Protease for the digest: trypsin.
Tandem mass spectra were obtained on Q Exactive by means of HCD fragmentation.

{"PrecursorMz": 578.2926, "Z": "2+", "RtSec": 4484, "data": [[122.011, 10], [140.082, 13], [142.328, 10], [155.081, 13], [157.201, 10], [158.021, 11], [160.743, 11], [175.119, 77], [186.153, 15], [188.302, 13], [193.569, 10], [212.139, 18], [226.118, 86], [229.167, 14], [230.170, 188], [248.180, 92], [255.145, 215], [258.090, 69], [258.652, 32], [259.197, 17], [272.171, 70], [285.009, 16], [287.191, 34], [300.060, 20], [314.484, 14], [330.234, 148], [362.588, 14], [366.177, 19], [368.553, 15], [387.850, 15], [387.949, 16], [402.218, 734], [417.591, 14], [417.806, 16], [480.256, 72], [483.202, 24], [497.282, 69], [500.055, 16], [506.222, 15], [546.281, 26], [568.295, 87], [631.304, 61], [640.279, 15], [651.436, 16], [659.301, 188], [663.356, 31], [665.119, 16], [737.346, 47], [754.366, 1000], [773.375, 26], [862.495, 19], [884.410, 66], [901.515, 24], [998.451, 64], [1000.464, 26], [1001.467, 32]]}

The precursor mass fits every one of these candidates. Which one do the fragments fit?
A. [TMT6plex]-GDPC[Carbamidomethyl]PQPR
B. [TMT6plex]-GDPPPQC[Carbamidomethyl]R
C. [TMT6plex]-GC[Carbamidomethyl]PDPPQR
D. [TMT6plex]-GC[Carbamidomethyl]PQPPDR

[TMT6plex]-GDPC[Carbamidomethyl]PQPR, listed as A. In terms of matched b and y ions, the counts are 8 for A, 4 for B, 4 for C and 2 for D.

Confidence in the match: high, 98%
Explained peaks:
| m/z | ion |
|---|---|
| 175.119 | y1 |
| 226.118 | int PQ |
| 230.170 | tag ion |
| 255.145 | y2-NH3 |
| 258.090 | int PC[Carbamidomethyl] |
| 259.197 | a1 |
| 272.171 | y2 |
| 287.191 | b1 |
| 402.218 | b2 |
| 480.256 | y4-NH3 |
| 483.202 | int PC[Carbamidomethyl]PQ |
| 497.282 | y4 |
| 631.304 | a4 |
| 659.301 | b4 |
| 737.346 | y6-NH3 |
| 754.366 | y6 |
| 884.410 | b6 |